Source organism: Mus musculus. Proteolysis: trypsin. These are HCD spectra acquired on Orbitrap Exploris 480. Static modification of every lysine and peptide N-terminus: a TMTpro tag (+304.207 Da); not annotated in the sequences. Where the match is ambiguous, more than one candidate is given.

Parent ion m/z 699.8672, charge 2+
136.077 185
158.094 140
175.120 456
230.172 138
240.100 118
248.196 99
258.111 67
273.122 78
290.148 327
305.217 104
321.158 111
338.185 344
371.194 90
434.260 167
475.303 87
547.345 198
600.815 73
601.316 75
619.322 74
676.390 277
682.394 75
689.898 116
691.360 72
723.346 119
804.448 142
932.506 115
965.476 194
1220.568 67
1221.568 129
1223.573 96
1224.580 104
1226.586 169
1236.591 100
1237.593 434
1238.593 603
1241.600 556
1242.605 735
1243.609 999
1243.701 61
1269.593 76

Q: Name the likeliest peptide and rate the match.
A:
  ELEQQEYR - secure, 99%

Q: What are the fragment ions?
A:
175.120 → y1
338.185 → y2
723.346 → y5
965.476 → y7
434.260 → b1
547.345 → b2
676.390 → b3
804.448 → b4
932.506 → b5
158.094 → y1-NH3
321.158 → y2-NH3
691.360 → parent-NH3++
371.194 → LEQ internal
136.077 → imm(Y)
305.217 → tag ion

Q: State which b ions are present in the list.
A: b1, b2, b3, b4 and b5.

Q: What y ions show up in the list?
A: y1, y2, y5 and y7.

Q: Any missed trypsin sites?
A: No.